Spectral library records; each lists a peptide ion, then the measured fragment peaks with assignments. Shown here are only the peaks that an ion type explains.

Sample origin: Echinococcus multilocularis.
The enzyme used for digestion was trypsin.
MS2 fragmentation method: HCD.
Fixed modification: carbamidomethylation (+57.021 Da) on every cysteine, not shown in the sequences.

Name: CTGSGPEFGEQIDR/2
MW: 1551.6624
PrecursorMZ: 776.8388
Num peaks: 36
120.08 16 imm. F
127.09 11 int(GP-CO)
133.04 69 a1+
155.08 9 int(GP)
159.08 8 int(TG)
175.12 95 y1+
187.07 9 int(GE)
199.11 11 int(PE-CO)
227.10 26 int(PE)
234.09 75 a2+
242.15 39 int(QI)
244.07 20 b2-H2O+
262.09 67 b2+
284.12 18 int(GPE)
290.14 30 y2+
301.10 32 b3-H2O+
319.11 31 b3+
374.17 7 int(PEF)
378.14 10 a4+
388.13 11 b4-H2O+
406.14 14 b4+
445.15 6 b5-H2O+
488.23 9 y8-H2O++
514.26 7 y4-NH3+
531.29 34 y4+
545.76 17 y9++
660.33 14 y5+
717.35 100 y6+
767.83 10 p-H2O++
864.42 93 y7+
993.46 19 y8+
1090.52 87 y9+
1147.54 82 y10+
1234.57 31 y11+
1273.58 8 y12-H2O+
1291.59 79 y12+
Estimated confidence: 0.99

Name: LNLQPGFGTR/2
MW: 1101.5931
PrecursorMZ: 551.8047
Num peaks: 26
84.05 10 imm. Q-NH3
86.10 90 imm. L/I
87.06 2 imm. N
101.07 11 imm. Q
112.09 2 imm. R-NH3
120.08 20 imm. F
155.08 4 int(PG)
157.11 2 y1-H2O+
175.12 22 y1+
200.14 14 a2+
211.11 13 b2-NH3+
214.16 8 int(LQ-CO)
228.13 65 b2+
242.15 10 int(LQ)
317.67 2 y6++
333.18 4 y3+
341.22 18 b3+
356.19 4 int(NLQ)
372.69 4 y7-H2O++
537.28 5 y5+
634.33 100 y6+
744.37 2 y7-H2O+
745.36 6 y7-NH3+
762.39 8 y7+
875.47 14 y8+
989.51 3 y9+
Estimated confidence: 0.99